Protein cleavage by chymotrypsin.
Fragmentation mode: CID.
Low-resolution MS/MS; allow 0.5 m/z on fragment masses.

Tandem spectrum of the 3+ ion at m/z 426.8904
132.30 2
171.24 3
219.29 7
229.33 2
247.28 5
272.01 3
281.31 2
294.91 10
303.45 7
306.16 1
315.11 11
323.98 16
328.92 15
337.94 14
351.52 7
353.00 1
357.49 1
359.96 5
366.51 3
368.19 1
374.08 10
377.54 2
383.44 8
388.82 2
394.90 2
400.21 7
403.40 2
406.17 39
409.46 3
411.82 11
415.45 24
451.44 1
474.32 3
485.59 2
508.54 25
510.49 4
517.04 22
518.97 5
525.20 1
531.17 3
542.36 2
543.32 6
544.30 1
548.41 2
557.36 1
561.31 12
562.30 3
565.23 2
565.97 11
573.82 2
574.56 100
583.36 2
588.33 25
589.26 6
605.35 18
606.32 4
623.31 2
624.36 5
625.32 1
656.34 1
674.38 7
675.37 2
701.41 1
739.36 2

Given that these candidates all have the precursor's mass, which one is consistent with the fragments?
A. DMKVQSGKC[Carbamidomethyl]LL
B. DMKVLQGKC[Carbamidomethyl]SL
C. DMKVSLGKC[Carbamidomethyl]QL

(C)

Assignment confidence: confident
Identified fragments: y1 (132.30); b2 (247.28); y5++ (303.45); b6-H2O++ (328.92); b6++ (337.94); y6++ (359.96); b10+++ (383.44); b4 (474.32); b9++ (510.49); y9++ (517.04); b5-H2O (543.32); b5-H2O 13C (544.30); y4 (548.41); b5 (561.31); b5 13C (562.30); b10++ (574.56); y5-NH3 (588.33); y5-NH3 13C (589.26); y5 (605.35); y5 13C (606.32); b6 (674.38); b6 13C (675.37)